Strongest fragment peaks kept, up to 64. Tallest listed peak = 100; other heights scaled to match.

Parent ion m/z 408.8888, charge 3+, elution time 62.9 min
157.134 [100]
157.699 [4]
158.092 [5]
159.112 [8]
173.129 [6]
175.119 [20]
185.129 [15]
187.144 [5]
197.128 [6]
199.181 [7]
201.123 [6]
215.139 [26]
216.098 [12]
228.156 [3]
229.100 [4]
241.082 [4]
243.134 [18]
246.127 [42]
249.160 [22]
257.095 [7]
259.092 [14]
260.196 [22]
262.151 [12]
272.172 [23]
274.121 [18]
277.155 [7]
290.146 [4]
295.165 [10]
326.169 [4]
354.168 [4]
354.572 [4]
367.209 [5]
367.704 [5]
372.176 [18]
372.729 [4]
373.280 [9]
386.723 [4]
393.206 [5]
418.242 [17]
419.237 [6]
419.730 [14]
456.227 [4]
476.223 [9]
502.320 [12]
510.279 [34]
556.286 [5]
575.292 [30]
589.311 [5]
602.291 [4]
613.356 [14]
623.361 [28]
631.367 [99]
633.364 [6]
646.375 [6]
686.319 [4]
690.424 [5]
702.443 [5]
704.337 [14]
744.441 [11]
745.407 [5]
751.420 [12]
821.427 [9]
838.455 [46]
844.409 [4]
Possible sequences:
* LC[Carbamidomethyl]ISQITHPR (prob. 99%)
Formula: C52H89N17O15S; Calculated mass: 1223.6445 Da; Explained intensity: 30%; Bond coverage: 8 of 9; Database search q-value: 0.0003; Protein match: Radical SAM protein (ENJ61_03190, A0A7C5L2W8); Taxon: Aquifex aeolicus; Order not fixed by the main ion series: T7-H8
Matched peaks:
- 158.092: y1-NH3
- 175.119: y1
- 246.127: a2
- 272.172: y2
- 274.121: b2
- 367.209: y6-H2O++
- 367.704: y6-NH3++
- 419.730: y7++
- 456.227: b4-H2O
- 510.279: y4
- 556.286: y9++
- 602.291: b5
- 623.361: y5
- 751.420: y6
- 821.427: y7-NH3
- 838.455: y7

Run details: This sample is of Aquifex aeolicus origin. Shotgun proteomic profiling of the chemolithoautotrophic hyperthermophile Aquifex aeolicus grown on hydrogen, thiosulfate and CO2, to check which carbon fixation enzymes (reverse TCA cycle, putative Wood-Ljungdahl-like pathway) are produced. These two runs are duplicate total-protein extracts prepared with the S-Trap method; there is no experimental contrast. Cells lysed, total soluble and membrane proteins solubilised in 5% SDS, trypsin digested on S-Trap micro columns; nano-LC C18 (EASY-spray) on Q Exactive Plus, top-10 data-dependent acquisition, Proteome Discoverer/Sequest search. Recorded for this sample: strain: VF5; material: cells; medium: SME mineral medium with H2/CO2 and thiosulfate; time: late exponential phase; extract: soluble fraction. Protein digestion was performed with trypsin. Fragmentation | HCD.